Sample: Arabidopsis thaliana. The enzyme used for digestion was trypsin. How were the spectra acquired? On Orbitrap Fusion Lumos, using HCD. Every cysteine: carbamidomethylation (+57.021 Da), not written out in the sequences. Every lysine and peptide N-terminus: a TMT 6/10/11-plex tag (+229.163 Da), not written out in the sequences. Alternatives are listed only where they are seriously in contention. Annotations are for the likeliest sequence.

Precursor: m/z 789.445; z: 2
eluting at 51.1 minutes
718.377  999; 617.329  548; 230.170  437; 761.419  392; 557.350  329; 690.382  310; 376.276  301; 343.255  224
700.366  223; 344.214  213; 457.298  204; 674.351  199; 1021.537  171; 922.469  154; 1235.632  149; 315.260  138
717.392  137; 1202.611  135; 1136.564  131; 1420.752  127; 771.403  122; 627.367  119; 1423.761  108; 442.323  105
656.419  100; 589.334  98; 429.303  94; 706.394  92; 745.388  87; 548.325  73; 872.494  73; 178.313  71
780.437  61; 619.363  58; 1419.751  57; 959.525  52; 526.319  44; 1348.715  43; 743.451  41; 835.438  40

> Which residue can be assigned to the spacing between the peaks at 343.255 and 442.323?
Observed 99.068, residue mass 99.068, matched to valine (V).

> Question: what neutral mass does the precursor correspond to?
Subtract 1.00728 from the m/z and multiply the result by 2: 1576.875 Da.

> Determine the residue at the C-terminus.
Lysine, i.e. K.

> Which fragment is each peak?
whole tag at 230.170, a1 at 315.260, b1 at 343.255, y1 at 376.276, b2 at 442.323, y3 at 548.325, b3 at 557.350, y4 at 619.363, b4 at 656.419, y5 at 706.394, b5 at 743.451, precursor-H2O 2+ at 780.437, y6 at 835.438, b6 at 872.494, y7 at 922.469, b7 at 959.525, y8 at 1021.537, y9 at 1136.564, b10 at 1202.611, y10 at 1235.632

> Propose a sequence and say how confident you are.
IVDVSESAGDK (high, 99%)

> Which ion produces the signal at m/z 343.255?
The identity of the m/z 343.255 peak is b1: the first residue (I), charge 1+.

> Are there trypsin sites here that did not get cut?
Missed sites: 0.